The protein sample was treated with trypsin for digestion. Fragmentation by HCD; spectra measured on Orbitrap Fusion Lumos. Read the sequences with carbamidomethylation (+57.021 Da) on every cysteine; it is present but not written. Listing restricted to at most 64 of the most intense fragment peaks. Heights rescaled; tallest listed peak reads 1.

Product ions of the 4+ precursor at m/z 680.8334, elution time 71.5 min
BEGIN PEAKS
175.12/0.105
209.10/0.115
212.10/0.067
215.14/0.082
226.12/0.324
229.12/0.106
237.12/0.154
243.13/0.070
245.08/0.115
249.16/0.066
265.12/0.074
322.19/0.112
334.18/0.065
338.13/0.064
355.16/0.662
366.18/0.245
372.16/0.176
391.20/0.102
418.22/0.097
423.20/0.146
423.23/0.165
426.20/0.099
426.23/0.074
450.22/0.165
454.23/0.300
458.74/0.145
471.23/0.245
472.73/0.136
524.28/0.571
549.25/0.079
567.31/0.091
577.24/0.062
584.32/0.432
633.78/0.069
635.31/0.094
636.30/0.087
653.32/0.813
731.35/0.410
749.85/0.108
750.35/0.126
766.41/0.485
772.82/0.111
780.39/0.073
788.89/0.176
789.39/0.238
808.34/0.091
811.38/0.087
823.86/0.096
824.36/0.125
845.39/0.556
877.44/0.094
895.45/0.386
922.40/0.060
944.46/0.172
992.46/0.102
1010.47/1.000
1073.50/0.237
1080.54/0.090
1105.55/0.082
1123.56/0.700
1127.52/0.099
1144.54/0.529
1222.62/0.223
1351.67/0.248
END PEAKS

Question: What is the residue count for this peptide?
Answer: 23 residues.

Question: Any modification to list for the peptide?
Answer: Yes, specifically oxidation on M6.

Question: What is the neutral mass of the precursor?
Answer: The neutral mass is 2719.304 Da, from (m/z − 1.00728) × 4.

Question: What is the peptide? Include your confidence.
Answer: AHYVLM(ox)NVEAPQEVIDELETTFR - 99%

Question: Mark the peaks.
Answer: y1 at 175.12, b2 at 209.10, int(EL-28) at 215.14, int(PQ) at 226.12, int(VE) at 229.12, int(EL) at 243.13, int(DE) at 245.08, y2 at 322.19, int(PQE) at 355.16, b6(2+) at 366.18, b3 at 372.16, b7(2+) at 423.20, y3 at 423.23, int(EAPQ) at 426.20, int(PQEV) at 454.23, b4 at 471.23, b8(2+) at 472.73, y4 at 524.28, int(PQEVI) at 567.31, b5 at 584.32, y5-18 at 635.31, y5 at 653.32, b6 at 731.35, b13(2+) at 749.85, b13(2+)+i at 750.35, y6 at 766.41, y13-17(2+) at 780.39, y13(2+) at 788.89, y13(2+)+i at 789.39, b7 at 845.39, y7-18 at 877.44, y7 at 895.45, b8 at 944.46, y8-18 at 992.46, y8 at 1010.47, b9 at 1073.50, b10-64 at 1080.54, y9-18 at 1105.55, y9 at 1123.56, b10-17 at 1127.52, b10 at 1144.54, y10 at 1222.62, y11 at 1351.67